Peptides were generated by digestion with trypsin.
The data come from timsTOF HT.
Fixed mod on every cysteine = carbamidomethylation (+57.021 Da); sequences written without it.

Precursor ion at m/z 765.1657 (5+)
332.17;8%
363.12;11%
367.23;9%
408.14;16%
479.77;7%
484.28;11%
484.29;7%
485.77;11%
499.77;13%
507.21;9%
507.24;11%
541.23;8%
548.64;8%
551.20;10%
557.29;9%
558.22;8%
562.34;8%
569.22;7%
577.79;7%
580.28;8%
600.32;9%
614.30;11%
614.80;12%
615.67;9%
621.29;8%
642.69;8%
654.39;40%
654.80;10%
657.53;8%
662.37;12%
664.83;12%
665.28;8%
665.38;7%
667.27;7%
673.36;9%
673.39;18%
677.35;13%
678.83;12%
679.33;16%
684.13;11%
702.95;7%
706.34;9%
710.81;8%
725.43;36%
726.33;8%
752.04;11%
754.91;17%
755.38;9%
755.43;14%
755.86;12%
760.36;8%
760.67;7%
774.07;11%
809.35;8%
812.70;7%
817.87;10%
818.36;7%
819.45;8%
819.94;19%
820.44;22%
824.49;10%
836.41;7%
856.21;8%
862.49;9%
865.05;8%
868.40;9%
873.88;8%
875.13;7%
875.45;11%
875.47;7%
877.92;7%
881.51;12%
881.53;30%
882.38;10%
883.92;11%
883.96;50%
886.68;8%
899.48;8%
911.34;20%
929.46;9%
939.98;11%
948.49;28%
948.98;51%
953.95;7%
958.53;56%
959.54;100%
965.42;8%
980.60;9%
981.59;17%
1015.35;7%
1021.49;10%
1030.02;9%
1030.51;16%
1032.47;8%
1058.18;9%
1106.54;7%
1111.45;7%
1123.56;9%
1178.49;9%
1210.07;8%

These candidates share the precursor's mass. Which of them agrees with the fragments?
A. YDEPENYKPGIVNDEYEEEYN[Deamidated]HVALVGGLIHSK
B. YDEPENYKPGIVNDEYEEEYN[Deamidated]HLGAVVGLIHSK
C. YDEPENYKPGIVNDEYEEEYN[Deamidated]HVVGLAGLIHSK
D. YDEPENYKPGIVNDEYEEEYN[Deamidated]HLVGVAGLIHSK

Answer: D
Series b and y, matched ions: 13 for A, 14 for B, 14 for C and 17 for D.

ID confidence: fairly confident
Fragment ions: 484.28 y4 | 654.39 y6 +GL | 725.43 y7 +A | 824.49 y8 +V | 881.53 y9 +G | 980.60 y10 +V | 673.39 y13++ +N[Deamidated]HL | 754.91 y14++ +Y | 883.96 y16++ +EE | 948.49 y17++ +E | 1030.02 y18++ +Y | 1106.54 y29+++ | 408.14 b3 +YDE | 911.34 b7 | 760.36 b13++ | 817.87 b14++ +D | 882.38 b15++ +E | 875.45 y16-NH3++ | 939.98 y17-NH3++ | 1021.49 y18-NH3++ | 809.35 b14-NH3++ | 873.88 b15-NH3++ | 367.23 int(PGIV) | 948.98 y17++ M+1 | 1030.51 y18++ M+1